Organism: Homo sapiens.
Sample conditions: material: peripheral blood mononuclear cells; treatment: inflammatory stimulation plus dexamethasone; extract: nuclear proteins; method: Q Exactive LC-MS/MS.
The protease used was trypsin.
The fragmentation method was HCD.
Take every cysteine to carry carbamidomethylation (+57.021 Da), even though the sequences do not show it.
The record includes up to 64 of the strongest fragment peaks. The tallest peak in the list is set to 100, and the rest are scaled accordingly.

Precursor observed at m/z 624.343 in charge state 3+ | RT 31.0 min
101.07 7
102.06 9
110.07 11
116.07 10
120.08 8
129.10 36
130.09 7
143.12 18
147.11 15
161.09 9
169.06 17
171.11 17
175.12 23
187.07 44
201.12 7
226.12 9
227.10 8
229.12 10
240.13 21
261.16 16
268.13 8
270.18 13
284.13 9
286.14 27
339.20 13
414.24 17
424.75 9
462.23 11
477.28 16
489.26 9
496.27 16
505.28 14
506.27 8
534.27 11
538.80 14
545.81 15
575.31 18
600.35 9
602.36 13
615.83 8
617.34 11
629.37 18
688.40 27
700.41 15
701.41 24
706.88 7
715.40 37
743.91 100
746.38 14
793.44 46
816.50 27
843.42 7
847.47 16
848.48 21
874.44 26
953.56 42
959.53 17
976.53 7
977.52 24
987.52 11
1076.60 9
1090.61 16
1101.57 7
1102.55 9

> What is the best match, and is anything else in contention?
EGVVGPELHHKLLSAER (99%)

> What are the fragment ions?
102.06: a1, 110.07: imm(H), 169.06: b2-18, 175.12: y1, 187.07: b2, 201.12: internal-LS, 227.10: internal-PE, 268.13: b3-18, 284.13: internal-GPE, 286.14: b3, 462.23: y4, 477.28: y8^2, 545.81: y9^2, 575.31: y5, 602.36: y10^2, 688.40: y6, 715.40: y12^2, 743.91: y13^2, 793.44: y14^2, 816.50: y7, 953.56: y8, 1090.61: y9

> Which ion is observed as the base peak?
The ion y13^2 accounts for m/z 743.91: the last 13 residues (GPELHHKLLSAER), charge 2+.